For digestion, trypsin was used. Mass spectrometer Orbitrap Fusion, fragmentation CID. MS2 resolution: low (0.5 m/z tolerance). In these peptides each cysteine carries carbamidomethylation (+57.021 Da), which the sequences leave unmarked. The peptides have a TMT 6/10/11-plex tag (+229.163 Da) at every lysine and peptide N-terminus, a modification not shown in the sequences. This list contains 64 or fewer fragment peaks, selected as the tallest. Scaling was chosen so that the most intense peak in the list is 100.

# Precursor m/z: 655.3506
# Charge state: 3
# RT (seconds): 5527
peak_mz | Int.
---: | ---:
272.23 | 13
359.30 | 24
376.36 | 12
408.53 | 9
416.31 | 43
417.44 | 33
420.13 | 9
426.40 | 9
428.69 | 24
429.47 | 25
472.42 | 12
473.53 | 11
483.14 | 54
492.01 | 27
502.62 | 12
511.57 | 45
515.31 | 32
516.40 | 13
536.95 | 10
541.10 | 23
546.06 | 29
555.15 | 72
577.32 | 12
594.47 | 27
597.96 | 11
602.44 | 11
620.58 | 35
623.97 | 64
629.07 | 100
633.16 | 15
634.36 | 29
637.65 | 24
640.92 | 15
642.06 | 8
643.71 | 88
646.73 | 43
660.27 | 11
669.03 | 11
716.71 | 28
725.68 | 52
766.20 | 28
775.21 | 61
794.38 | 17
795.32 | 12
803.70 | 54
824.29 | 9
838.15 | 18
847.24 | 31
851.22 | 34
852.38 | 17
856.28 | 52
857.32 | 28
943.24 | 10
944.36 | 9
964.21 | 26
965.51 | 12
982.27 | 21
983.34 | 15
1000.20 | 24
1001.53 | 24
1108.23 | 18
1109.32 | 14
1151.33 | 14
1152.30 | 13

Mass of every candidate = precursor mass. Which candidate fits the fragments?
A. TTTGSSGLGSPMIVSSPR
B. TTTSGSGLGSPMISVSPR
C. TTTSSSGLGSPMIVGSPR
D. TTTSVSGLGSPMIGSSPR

The answer is C.

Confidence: 0.99
Ions assigned:
mz,ion
272.23,y2+
359.30,y3+
416.31,y4+
515.31,y5+
856.28,y8+
428.69,y8++
943.24,y9+
472.42,y9++
629.07,y13++
794.38,b6+
851.22,b7+
511.57,b9++
555.15,b10++
669.03,b12++
725.68,b13++
775.21,b14++
803.70,b15++
847.24,b16++
594.47,b11-H2O++
516.40,y5+ iso1
852.38,b7+ iso1
857.32,y8+ iso1